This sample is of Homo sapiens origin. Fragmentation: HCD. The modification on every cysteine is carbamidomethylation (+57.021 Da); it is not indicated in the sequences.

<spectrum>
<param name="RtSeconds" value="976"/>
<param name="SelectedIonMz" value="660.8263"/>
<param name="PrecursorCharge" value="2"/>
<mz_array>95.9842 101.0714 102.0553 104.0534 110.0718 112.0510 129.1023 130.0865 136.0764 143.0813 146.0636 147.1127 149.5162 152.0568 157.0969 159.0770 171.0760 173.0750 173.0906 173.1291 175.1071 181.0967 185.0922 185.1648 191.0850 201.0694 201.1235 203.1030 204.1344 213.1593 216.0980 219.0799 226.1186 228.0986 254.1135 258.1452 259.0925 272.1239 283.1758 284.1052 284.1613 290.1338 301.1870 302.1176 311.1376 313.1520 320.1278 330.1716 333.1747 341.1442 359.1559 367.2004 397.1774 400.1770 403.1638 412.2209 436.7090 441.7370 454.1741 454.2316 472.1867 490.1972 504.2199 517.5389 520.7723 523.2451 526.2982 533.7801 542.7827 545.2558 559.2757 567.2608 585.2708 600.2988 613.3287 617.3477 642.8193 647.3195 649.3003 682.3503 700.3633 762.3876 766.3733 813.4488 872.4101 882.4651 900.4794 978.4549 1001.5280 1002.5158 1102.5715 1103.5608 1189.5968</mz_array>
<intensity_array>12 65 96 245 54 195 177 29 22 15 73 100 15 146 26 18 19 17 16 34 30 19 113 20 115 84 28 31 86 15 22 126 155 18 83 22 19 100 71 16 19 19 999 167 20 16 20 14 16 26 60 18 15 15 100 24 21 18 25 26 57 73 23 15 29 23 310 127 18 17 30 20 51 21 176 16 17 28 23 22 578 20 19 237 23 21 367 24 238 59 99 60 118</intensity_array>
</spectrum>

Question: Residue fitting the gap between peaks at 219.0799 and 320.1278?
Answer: The gap is 101.0479, which matches threonine (T), residue mass 101.0477.

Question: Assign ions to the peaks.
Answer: y(1) +K (147.1127); y(2) +G (204.1344); y(3) +P (301.1870); y(5) +PQ (526.2982); y(6) +S (613.3287); y(7) +S (700.3633); y(8) +I (813.4488); y(9) +S (900.4794); y(10) +T (1001.5280); y(11) +T (1102.5715); y(12) +S (1189.5968); b(2) +MS (219.0799); b(3) +T (320.1278); y(1)-H2O (129.1023); y(1)-NH3 (130.0865); y(3)-H2O (283.1758); y(3)-NH3 (284.1613); y(4)-NH3 (412.2209); y(7)-H2O (682.3503); y(9)-H2O (882.4651); y(9)-H2O++ (441.7370); y(11)-H2O++ (542.7827); b(2)-H2O (201.0694); b(3)-H2O (302.1176); b(4)-H2O (403.1638); b(5)-H2O (490.1972); a(2) (191.0850); int(SP-CO) (157.0969); int(SI-CO) (173.1291); int(TT-CO) (175.1071); int(SP) (185.0922); int(SI) (201.1235); int(TT) (203.1030); int(PQ) (226.1186); int(SSP-H2O) (254.1135); int(SSP) (272.1239); int(STT) (290.1338); int(SPQ) (313.1520); imm Q (101.0714); imm M (104.0534)

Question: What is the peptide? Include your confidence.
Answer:
* MSTTSISSPQPGK - 0.99

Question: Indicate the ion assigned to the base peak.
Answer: m/z 301.1870, ion y(3), the last 3 residues (PGK), charge 1+.

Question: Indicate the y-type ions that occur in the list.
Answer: y1, y2, y3, y5, y6, y7, y8, y9, y10, y11 and y12.